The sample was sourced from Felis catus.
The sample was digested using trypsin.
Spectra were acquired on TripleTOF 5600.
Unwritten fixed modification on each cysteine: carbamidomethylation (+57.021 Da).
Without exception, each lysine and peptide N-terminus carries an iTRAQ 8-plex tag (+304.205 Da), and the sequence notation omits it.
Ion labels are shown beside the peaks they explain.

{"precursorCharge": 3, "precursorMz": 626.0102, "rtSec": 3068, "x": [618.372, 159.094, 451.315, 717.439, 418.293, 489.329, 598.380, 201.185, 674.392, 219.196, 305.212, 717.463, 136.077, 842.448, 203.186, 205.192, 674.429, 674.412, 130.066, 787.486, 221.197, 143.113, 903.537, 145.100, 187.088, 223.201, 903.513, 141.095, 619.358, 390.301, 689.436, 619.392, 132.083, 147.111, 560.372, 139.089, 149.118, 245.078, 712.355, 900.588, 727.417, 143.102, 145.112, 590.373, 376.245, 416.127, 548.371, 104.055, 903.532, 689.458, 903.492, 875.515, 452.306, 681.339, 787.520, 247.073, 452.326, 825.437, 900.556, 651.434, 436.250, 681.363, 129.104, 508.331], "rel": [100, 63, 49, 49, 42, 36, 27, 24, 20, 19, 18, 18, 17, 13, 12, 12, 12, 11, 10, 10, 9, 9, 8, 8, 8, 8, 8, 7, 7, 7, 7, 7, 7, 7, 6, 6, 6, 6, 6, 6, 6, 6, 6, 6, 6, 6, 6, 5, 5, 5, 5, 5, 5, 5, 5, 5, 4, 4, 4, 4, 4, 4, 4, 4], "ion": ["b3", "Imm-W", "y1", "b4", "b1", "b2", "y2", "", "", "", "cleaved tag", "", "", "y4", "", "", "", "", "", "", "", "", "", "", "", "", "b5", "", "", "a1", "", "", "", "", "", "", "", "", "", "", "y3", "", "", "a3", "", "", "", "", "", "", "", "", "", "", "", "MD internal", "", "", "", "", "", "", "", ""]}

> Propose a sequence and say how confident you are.
  LAEVWMDEFK [90%]

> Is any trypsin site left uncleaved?
Zero missed sites.

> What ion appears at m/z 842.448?
The signal at m/z 842.448 is annotated y4: the last 4 residues (DEFK), charge 1+.